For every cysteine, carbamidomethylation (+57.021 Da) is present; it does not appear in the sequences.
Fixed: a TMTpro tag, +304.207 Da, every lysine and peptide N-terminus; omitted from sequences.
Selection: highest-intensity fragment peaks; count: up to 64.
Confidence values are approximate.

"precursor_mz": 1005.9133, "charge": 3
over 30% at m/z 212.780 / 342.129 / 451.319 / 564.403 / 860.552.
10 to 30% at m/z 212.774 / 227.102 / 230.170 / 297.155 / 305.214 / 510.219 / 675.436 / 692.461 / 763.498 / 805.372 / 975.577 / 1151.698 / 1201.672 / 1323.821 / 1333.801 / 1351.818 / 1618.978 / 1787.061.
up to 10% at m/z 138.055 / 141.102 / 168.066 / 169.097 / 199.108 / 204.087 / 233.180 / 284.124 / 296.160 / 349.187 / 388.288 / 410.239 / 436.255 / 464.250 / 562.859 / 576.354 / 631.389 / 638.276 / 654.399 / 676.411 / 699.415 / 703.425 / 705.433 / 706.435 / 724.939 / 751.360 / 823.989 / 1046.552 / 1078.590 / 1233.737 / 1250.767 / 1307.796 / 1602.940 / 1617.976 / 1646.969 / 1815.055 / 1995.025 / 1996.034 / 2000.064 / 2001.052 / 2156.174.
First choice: KREEVTPPTPAPEDPAQLK (99%)
Elemental formula: C116[13C]21H226N28[15N]6O40; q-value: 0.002; Protein: Protein LYRIC (Mtdh, Q9Z1W6); Species: Rattus norvegicus
Explained peaks: 451.319 is y1; 860.552 is y5; 342.129 is internal PED; 564.403 is y2; 297.155 is internal PAQ; 1351.818 is b6; 692.461 is y3; 305.214 is tag ion; 510.219 is internal PAPED; 1323.821 is a6; 1618.978 is a9; 675.436 is y3-NH3; 1201.672 is y8; 1787.061 is a11; 975.577 is y6; 1151.698 is b4; 227.102 is internal PE; 1333.801 is b6-H2O; 763.498 is y4; 199.108 is internal TP; 2156.174 is b14; 1078.590 is b14^2; 141.102 is internal PA-CO; 410.239 is internal PAQL; 169.097 is internal PA; 576.354 is b4^2; 464.250 is internal PPTPA; 296.160 is internal TPP; 1646.969 is b9; 1815.055 is b11; 823.989 is b9^2; 1250.767 is b5; 284.124 is internal DPA; 724.939 is b7^2; 638.276 is internal PEDPAQ; 1233.737 is b5-NH3; 676.411 is b6^2

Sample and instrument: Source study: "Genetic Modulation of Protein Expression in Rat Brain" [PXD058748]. The biological material was derived from Rattus norvegicus. Conditions of this sample: material: whole brain. Peptides were generated by digestion with trypsin. Instrument and fragmentation method: Orbitrap Fusion, HCD.